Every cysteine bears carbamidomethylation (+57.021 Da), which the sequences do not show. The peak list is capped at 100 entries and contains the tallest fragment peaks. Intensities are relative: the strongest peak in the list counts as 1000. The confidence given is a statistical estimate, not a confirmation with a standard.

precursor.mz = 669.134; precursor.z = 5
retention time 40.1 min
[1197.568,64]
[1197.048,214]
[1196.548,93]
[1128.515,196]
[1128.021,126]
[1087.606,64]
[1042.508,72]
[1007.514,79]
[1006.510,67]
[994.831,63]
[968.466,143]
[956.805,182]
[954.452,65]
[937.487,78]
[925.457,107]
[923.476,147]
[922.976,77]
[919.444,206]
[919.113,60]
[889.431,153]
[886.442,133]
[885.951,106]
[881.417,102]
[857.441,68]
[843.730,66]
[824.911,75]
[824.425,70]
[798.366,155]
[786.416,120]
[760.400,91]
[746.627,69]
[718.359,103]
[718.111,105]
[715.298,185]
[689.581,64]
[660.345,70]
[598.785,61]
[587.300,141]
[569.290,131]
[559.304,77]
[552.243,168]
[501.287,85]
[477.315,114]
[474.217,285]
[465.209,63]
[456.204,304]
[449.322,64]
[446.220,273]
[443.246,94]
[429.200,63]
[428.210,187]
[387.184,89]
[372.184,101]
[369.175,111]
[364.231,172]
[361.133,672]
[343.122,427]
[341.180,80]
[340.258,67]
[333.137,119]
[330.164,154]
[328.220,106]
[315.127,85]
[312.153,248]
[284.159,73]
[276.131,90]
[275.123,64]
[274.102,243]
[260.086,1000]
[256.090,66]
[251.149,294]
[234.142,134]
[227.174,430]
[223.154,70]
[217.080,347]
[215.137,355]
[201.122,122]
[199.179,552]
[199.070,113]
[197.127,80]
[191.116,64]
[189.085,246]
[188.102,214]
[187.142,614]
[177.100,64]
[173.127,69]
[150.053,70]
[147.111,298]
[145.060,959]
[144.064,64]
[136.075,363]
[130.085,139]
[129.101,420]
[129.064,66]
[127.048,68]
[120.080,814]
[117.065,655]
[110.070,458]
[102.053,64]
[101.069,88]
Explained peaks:
E immonium: 102.053
H immonium: 110.070
a2: 117.065
F immonium: 120.080
b2-H2O: 127.048
y1-H2O: 129.101
y1-NH3: 130.085
b2: 145.060
y1: 147.111
TL-CO internal: 187.142
DT-CO internal: 189.085
TL-H2O internal: 197.127
DT-H2O internal: 199.070
LL-CO internal: 199.179
TL internal: 215.137
DT internal: 217.080
LH-CO internal: 223.154
LL internal: 227.174
LH internal: 251.149
GDT-H2O internal: 256.090
b3: 260.086
GDT internal: 274.102
HH internal: 275.123
DTL-H2O internal: 312.153
TLL internal: 328.220
DTL internal: 330.164
a4: 333.137
LLL internal: 340.258
b4-H2O: 343.122
b4: 361.133
LLH internal: 364.231
GDTL internal: 387.184
DTLL internal: 443.246
a5: 446.220
b5-H2O: 456.204
b5: 474.217
LLLH internal: 477.315
LLHH internal: 501.287
a6: 559.304
b6-H2O: 569.290
b6: 587.300
y13++: 824.911
y21+++: 843.730
y22+++: 881.417
y14++: 889.431
y23+++: 919.113
y24+++: 956.805
y16++: 968.466
y19++: 1128.021
y19++ M+1: 1128.515
y20++: 1196.548
y20++ M+1: 1197.048
Peptide call: SGDTLLLLHHGDFSAEEVFHRELRSNSM[Oxidation]K, probability 0.99
PTMs: oxidation on M28; Formula: C144H225N43O47S; Theoretical neutral mass: 3340.6259 Da; Organism: Homo sapiens; Stretches of unproven order: S1-G2, G11-F13, S14-A15, E17-M28

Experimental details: The sample was obtained from Homo sapiens. The protease used was trypsin. The method of fragmentation was HCD.